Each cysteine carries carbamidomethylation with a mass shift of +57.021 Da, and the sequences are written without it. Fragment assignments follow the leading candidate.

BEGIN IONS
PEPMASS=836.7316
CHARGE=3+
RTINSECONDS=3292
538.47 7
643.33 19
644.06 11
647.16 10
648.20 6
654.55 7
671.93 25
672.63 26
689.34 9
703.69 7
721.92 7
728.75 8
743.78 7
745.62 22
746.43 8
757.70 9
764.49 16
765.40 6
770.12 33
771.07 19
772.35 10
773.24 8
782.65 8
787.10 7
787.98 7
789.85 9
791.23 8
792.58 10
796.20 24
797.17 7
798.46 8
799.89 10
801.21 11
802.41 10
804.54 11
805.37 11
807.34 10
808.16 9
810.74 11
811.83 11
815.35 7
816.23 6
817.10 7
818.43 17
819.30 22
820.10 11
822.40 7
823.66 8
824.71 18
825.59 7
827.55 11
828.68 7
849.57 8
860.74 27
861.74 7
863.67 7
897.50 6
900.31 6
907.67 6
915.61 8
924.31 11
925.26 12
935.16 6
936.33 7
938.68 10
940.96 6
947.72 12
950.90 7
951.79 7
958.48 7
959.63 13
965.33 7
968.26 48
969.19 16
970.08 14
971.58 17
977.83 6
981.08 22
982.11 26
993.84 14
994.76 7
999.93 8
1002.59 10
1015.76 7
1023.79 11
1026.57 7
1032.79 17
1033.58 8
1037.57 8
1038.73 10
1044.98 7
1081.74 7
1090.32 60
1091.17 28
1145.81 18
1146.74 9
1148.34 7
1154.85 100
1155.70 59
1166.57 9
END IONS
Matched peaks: y6 (689.34) | y7 (818.43) | y12 2+ (671.93) | y13 2+ (745.62) | y14 2+ (796.20) | y15 2+ (860.74) | y17 2+ (968.26) | y18 2+ (1032.79) | y19 2+ (1090.32) | y20 2+ (1154.85) | y20 3+ (770.12) | b10 (1166.57) | b7-NH3 (772.35) | y11 2+ or b6-H2O (643.33)
Rank 1: SLEDESQETFGPLEKENAESLR (99%)
Molecular formula: C105H166N28O43 | Calculated monoisotopic mass: 2507.1664 Da | Bonds covered: 10 of 21 | Organism: Rattus norvegicus | Measured neutral mass: 2507.173 Da

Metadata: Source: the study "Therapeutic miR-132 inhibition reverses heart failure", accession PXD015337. The sample material stems from Rattus norvegicus. Conditions of this sample: material: neonatal rat cardiomyocytes, membrane protein fraction. Digested with trypsin. Instrument used: Orbitrap Fusion Lumos. Expect fragment mass errors of up to 0.5 m/z.